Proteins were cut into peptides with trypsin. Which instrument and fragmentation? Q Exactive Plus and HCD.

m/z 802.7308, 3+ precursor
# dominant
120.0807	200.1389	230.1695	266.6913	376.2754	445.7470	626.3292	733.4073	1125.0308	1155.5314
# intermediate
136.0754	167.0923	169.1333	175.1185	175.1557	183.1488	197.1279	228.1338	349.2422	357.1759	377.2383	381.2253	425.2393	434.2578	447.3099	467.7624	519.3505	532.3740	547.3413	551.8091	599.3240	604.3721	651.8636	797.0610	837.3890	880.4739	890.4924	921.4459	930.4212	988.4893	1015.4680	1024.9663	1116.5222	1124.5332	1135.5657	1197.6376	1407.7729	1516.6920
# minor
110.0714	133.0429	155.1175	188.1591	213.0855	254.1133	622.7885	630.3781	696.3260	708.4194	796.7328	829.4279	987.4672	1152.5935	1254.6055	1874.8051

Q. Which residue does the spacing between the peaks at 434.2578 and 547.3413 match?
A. Peak-to-peak difference 113.0835; matches leucine or isoleucine (L/I), residue mass 113.0841.

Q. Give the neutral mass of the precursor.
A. A neutral mass of 2405.171 Da follows from (m/z − 1.00728) × 3.

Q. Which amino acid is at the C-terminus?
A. It is lysine (K).

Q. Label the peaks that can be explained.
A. y1+ +K(+229.16) = 376.28, y2+ +R = 532.37, y2++ = 266.69, y4++ +ND = 381.23, y5+ +E = 890.49, y5++ = 445.75, y7+ +FD = 1152.59, y8++ +V = 626.33, y11++ +FC(+57.02)D = 837.39, y13++ +GE = 930.42, y15++ +GI = 1015.47, b1+ +(+229.16)-F = 377.24, b2+ +G = 434.26, b3+ +I = 547.34, b4+ +G = 604.37, b5+ +E = 733.41, b6+ +F = 880.47, b8+ +C(+57.02)D = 1155.53, b9+ +V = 1254.61, b11+ +FD = 1516.69, b14+ +END = 1874.81, y3-NH3+ = 630.38, y6-NH3+ = 988.49, y7-NH3+ = 1135.57, a1+ = 349.24, a3+ = 519.35, p-H2O+++ = 796.73, p-NH3+++ = 797.06, GIG internal = 228.13, GIGE internal = 357.18, F immonium = 120.08, C(cam) immonium = 133.04, intact tag = 230.17

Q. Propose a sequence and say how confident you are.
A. (+229.16)-FGIGEFC(+57.02)DVFDENDRK(+229.16) - secure

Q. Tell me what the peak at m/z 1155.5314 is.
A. m/z 1155.5314 is labelled b8+, which refers to the first 8 residues (FGIGEFCD), charge 1+.

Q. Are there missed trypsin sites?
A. 1 (after R15).